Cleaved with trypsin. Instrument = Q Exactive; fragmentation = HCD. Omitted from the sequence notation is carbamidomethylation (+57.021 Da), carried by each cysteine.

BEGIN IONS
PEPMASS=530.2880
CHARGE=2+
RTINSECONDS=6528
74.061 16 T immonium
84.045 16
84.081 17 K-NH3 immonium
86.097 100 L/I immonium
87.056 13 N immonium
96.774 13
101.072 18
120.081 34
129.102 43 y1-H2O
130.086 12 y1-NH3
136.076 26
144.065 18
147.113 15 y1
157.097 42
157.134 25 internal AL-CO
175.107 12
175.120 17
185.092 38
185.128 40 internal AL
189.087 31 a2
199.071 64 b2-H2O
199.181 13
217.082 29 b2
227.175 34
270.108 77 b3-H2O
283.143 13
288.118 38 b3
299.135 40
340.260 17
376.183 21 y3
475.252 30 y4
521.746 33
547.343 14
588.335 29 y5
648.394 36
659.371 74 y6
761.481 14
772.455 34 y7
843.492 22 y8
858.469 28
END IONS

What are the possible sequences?
DTALAIVNDK [very strong]